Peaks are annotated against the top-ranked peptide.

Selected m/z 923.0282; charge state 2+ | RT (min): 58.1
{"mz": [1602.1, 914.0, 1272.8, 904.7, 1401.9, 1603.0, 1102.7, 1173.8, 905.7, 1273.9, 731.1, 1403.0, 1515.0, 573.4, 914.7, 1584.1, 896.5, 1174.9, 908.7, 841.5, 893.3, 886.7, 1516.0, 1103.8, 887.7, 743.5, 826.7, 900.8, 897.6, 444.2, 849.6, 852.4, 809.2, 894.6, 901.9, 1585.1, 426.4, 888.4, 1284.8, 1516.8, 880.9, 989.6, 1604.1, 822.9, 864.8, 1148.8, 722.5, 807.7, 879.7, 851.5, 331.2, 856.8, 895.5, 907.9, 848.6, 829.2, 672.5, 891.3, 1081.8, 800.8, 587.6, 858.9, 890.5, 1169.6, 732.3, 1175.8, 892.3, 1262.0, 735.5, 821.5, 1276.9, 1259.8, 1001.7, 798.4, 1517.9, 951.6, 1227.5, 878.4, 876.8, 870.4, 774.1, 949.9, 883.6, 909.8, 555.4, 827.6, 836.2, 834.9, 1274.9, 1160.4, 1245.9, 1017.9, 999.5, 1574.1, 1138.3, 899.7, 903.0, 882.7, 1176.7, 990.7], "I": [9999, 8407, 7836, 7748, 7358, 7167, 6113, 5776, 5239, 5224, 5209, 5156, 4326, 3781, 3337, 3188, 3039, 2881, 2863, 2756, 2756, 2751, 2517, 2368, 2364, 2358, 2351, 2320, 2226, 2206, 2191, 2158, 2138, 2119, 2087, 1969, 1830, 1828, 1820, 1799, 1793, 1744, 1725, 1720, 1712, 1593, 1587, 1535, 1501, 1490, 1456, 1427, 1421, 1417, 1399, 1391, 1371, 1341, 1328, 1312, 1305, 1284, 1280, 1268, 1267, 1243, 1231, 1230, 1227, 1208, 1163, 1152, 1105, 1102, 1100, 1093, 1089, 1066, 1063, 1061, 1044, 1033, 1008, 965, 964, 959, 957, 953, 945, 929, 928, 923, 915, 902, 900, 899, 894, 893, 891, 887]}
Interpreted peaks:
331.2: y3
573.4: y5
672.5: y6
743.5: y7
856.8: y8
1175.8: y10
1276.9: y11
731.1: y13++
826.7: b8
989.6: b9
1102.7: b10
1173.8: b11
1272.8: b12
1401.9: b13
1515.0: b14
1602.1: b15
426.4: y4-H2O
555.4: y5-H2O
1001.7: y9-H2O
1259.8: y11-NH3
1584.1: b15-H2O
914.0: p-H2O++
827.6: b8 M+1
990.7: b9 M+1
1103.8: b10 M+1
1174.9: b11 M+1
1176.7: y10 M+1
1273.9: b12 M+1
1403.0: b13 M+1
1516.0: b14 M+1
1585.1: b15-H2O M+1
1603.0: b15 M+1
Peptide candidates:
#1 AALEALTRYLAVELSPK [confident]
PTMs: none; Calculated mass: 1844.0407 Da; Share of listed intensity explained: 49%; Source protein: Enoyl-[acyl-carrier-protein] reductase [NADPH] FabL (fabL, P71079); Residues: 159-175; Neutral mass: 1844.042 Da

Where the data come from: The sample was prepared from Bacillus subtilis subsp. subtilis str. 168. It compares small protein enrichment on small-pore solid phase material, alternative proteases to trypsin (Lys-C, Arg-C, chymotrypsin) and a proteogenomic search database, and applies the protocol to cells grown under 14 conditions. Recorded for this sample: strain: 168 trp+; material: cells (intracellular proteins); extract: Lys-C digest; method: LTQ Orbitrap Elite, CID. Protein digestion was performed with trypsin. Dissociation method: CID. The fragment scans are low resolution (about ±0.5 m/z).